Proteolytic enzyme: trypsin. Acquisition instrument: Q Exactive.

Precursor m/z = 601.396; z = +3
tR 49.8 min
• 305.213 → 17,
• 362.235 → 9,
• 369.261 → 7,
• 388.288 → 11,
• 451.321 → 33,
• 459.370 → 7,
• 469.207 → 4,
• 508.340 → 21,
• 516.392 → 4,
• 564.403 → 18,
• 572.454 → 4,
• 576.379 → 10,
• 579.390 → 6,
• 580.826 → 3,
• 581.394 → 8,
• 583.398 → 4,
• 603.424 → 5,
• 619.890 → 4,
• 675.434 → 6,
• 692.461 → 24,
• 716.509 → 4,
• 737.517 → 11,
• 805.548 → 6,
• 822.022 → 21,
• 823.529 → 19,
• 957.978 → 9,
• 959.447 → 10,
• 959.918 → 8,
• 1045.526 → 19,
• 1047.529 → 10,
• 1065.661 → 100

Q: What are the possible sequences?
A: [TMTpro]-K[TMTpro]PYIQLK[TMTpro]
Posterior probability: 0.98

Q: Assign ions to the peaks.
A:
- 305.213: whole tag
- 369.261: b1^2+
- 451.321: y1
- 564.403: y2
- 619.890: b5^2+
- 675.434: y3-NH3
- 692.461: y3
- 737.517: b1
- 805.548: y4
- 1065.661: y6

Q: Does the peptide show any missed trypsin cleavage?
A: None present.